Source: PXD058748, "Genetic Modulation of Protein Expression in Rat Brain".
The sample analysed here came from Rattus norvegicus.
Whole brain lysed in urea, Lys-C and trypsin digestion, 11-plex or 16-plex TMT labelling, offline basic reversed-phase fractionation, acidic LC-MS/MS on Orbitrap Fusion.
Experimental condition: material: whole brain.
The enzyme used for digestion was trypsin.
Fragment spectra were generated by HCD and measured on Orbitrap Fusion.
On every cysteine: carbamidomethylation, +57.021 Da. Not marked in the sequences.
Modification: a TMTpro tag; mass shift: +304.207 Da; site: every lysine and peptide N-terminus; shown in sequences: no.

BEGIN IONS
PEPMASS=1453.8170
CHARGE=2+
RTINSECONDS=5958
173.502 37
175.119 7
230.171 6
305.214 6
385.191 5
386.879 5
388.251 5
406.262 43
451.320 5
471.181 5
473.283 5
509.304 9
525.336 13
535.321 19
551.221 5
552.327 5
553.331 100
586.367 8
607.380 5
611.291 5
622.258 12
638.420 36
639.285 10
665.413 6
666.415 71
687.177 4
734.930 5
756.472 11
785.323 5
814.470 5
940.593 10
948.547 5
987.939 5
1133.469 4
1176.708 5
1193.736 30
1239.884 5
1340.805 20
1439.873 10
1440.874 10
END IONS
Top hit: TFIPGQGNNAYVFPGVALGIIAGGIR
Confidence: 90%
Calculated mass: 2905.6139 Da
Mass error: +1.9 ppm
Matched intensity: 72%
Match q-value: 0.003
Measured neutral mass: 2905.619 Da
Explained peaks: y1 (175.12), whole tag (305.21), b1 (406.26), y5 (473.28), a2 (525.34), b2-H2O (535.32), b2 (553.33), y6 (586.37), a3 (638.42), b3 (666.42), y8 (756.47), y10 (940.59), b6 (948.55), y13-NH3 (1176.71), y13 (1193.74), y14 (1340.81), y15 (1439.87), y15 iso1 (1440.87)